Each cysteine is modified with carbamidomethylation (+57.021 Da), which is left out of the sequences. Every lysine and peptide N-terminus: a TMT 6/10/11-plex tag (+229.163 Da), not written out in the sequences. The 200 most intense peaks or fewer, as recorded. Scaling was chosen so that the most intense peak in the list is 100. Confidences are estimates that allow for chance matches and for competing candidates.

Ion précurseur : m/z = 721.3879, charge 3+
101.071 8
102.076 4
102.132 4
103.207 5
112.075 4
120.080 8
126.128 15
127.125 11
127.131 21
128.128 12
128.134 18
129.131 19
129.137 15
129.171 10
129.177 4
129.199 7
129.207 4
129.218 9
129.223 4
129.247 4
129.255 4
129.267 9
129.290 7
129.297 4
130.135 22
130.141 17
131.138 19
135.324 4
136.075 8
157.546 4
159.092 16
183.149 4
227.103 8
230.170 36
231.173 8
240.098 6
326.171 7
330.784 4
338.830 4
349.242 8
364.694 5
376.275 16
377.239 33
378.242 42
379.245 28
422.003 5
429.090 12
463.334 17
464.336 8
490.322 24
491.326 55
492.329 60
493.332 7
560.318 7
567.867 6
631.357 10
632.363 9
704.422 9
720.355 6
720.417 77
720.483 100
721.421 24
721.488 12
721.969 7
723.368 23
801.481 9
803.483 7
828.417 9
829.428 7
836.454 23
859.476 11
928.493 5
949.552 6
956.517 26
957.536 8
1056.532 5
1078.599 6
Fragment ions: y6+ (560.318) | y7+ (631.357) | y9+ (859.476) | y10+ (956.517) | b1+ (377.239) | b4+ (723.368) | b5+ (836.454) | b6+ (949.552) | b7+ (1078.599) | a1+ (349.242) | internal-PEV (326.171) | immonium Q (101.071) | immonium F (120.080) | cleaved tag (230.170) | reporter ion (126.128) | reporter ion (127.125) | reporter ion (127.131) | reporter ion (128.128) | reporter ion (128.134) | reporter ion (129.131) | reporter ion (129.137) | reporter ion (130.135) | reporter ion (130.141) | reporter ion (131.138) | cleaved tag iso1 (231.173) | y7+ iso1 (632.363)
Peptide call: FVSCLLEQPEVAVTGAGR, probability 0.99
Modifications: only the fixed ones
Theoretical neutral mass: 2161.1404 Da
Mass error: +0.7 ppm
Matched intensity: 36%
Backbone bonds with an ion: 9 of 17
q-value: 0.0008
Precursor neutral mass: 2161.142 Da
Residues whose order the peaks leave open: V2-C4, E10-V11, V13-R18

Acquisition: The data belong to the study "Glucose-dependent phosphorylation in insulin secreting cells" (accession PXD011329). The origin of the sample is Rattus norvegicus. Protein cleavage by trypsin. Measurements were performed with LTQ Orbitrap Elite as the instrument.